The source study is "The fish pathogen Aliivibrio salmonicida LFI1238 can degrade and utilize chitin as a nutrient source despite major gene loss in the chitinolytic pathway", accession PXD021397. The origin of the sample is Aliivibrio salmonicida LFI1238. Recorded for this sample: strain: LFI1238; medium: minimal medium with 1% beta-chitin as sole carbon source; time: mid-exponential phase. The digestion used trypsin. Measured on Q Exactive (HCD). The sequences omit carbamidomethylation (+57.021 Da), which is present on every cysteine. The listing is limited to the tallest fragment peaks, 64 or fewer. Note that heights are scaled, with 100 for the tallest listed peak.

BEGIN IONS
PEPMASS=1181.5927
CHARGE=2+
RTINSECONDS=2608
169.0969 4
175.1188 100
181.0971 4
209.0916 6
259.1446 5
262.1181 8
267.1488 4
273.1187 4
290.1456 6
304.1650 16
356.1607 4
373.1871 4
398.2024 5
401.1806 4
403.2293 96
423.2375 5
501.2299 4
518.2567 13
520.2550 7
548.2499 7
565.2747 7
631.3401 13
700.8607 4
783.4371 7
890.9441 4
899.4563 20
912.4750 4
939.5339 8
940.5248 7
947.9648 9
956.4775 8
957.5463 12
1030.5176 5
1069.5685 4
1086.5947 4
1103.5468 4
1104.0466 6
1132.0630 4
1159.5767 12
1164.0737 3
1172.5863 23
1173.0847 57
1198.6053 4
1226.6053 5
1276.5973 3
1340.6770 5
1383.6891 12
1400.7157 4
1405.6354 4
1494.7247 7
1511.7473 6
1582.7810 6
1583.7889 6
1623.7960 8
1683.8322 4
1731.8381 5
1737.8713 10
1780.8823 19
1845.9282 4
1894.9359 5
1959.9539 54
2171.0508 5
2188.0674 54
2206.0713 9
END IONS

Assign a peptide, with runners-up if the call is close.
VGFFNPTAQGQEEGLRLDLDR, probability 99%

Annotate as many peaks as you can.
175.12 -> y1+, 262.12 -> FN internal, 273.12 -> y2-NH3+, 290.15 -> y2+, 304.17 -> b3+, 398.20 -> PTAQ internal, 403.23 -> y3+, 501.23 -> y4-NH3+, 518.26 -> y4+, 548.25 -> b5-NH3+, 565.27 -> b5+, 631.34 -> y5+, 700.86 -> y12++, 890.94 -> y16-NH3++, 899.46 -> y16++, 939.53 -> y8-H2O+, 940.52 -> y8-NH3+, 947.96 -> y17-NH3++, 956.48 -> y17++, 957.55 -> y8+, 1069.57 -> y9-NH3+, 1086.59 -> y9+, 1103.55 -> y19++, 1104.05 -> y19++ isotope, 1132.06 -> y20++, 1172.59 -> p-H2O++, 1173.08 -> p-NH3++, 1198.61 -> y10-NH3+, 1276.60 -> b12+, 1383.69 -> y12-NH3+, 1400.72 -> y12+, 1405.64 -> b13+, 1511.75 -> y13-NH3+, 1582.78 -> y14-NH3+, 1583.79 -> y14-NH3+ isotope, 1683.83 -> y15-NH3+, 1731.84 -> b16+, 1780.88 -> y16-NH3+, 1894.94 -> y17-NH3+, 1959.95 -> b18+, 2171.05 -> b20-NH3+, 2188.07 -> b20+, 2206.07 -> y19+

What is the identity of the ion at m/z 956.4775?
For m/z 956.4775, the assignment is y17++: the last 17 residues (NPTAQGQEEGLRLDLDR), charge 2+.